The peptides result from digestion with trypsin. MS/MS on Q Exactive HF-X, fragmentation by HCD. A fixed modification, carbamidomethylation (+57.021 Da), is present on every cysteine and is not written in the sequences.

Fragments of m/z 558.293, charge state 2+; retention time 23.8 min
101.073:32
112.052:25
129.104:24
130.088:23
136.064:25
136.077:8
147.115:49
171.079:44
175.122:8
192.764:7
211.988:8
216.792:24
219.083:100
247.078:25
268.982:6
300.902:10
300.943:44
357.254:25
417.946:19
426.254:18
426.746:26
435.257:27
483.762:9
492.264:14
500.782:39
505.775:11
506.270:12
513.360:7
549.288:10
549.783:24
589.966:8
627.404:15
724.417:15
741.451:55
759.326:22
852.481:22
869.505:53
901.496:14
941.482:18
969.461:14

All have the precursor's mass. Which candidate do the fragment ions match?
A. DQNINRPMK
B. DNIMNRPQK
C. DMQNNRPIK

DMQNNRPIK (C).

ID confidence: secure, 99%
Fragment ions:
ion	m/z
y1	147.115
y3	357.254
y4	513.360
y5	627.404
y6	741.451
y7	869.505
y7++	435.257
y8++	500.782
b2	247.078
b6	759.326
b8	969.461
y1-H2O	129.104
y1-NH3	130.088
y6-NH3	724.417
y7-NH3	852.481
y7-NH3++	426.746
y8-NH3++	492.264
a2	219.083
parent-H2O++	549.288
parent-NH3++	549.783
imm Q	101.073